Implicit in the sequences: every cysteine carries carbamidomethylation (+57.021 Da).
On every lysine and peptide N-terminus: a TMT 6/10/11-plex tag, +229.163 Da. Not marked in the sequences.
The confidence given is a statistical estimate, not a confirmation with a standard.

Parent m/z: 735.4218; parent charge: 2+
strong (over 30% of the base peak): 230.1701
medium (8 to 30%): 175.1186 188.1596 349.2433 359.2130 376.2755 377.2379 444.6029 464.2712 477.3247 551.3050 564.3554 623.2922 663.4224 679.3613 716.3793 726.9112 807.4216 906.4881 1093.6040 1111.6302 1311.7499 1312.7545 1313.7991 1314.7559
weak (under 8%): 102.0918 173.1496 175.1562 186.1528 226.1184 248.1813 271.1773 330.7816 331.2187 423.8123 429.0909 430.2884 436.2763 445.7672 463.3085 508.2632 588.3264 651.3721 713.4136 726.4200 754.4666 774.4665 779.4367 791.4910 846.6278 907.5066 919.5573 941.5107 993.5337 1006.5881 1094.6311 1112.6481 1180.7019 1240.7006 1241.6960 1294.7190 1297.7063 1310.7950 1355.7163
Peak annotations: y1 (376.2755), y2 (477.3247), y3 (564.3554), y4 (663.4224), y5 (791.4910), y7 (1006.5881), y8 (1093.6040), b1 (377.2379), b2 (464.2712), b3 (551.3050), b4 (679.3613), b5 (807.4216), b6 (906.4881), b7 (993.5337), y5-17 (774.4665), a1 (349.2433), a2 (436.2763), p-18^2 (726.4200), p-17^2 (726.9112), tag ion (230.1701)
Peptide call: FSSQQVSTK (secure)
Modifications: only the fixed ones | Error: -0.1 ppm | Backbone bonds with an ion: 8 of 8 | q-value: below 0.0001 | Source protein: PC4 and SFRS1-interacting protein (Psip1, Q812D1) | Location: 92-100 | Species: Rattus norvegicus | Measured neutral mass: 1468.829 Da | Order not fixed by the main ion series: none

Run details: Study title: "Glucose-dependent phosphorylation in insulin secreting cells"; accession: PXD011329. The sample comes from Rattus norvegicus. The study asks how glucose stimulation changes protein phosphorylation and kinase activity over time in insulin-secreting rat beta-cells. INS-1E cells were exposed to high glucose (16.7 mM) or kept at low glucose (2.5 mM) for 5, 30 and 60 min. Samples were TMT10plex-multiplexed, so each run holds several conditions, and both phospho-enriched and non-enriched fractions were analysed. Experimental condition: strain: INS-1E; material: cell lysate; medium: Krebs-Ringer bicarbonate HEPES buffer; multiplexed conditions: high glucose 16.7 mM and low glucose 2.5 mM at 5, 30 and 60 min. The enzyme used for digestion was trypsin. Recorded on LTQ Orbitrap Elite.